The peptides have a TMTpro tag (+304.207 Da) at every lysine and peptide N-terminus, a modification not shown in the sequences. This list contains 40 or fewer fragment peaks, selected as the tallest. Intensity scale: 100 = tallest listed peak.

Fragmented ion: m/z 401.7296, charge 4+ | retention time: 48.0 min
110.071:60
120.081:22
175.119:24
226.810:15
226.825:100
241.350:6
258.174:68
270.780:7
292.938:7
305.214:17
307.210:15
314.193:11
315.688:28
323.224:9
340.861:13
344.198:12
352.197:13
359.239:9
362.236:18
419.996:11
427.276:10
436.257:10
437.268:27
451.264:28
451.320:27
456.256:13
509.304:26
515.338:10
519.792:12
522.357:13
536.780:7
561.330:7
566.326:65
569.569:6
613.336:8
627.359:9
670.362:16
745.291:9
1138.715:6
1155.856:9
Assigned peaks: 175.119 y1 +R | 515.338 y4 +ALR | 258.174 y4++ | 315.688 y5++ +N(deam) | 344.198 y6++ +G | 451.264 y8++ +TL | 519.792 y9++ +H | 362.236 b1 +G | 509.304 b2 +F | 566.326 b3 +G | 352.197 b4++ +H | 314.193 y2-NH3 | 427.276 y3-NH3 | 613.336 y5-NH3 | 670.362 y6-NH3 | 456.256 int(N(deam)ALR) | 110.071 imm(H) | 120.081 imm(F) | 305.214 cleaved tag
Proposed peptide: GFGHTLGN(deam)ALRR (very high)
Mods: deamidation on N8
Monoisotopic mass: 1602.8915 Da
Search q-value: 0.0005
Observed mass: 1602.889 Da
Order taken from the database: T5-L6, A9-R11

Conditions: Protein digestion was performed with trypsin. The instrument used was Orbitrap Fusion Lumos.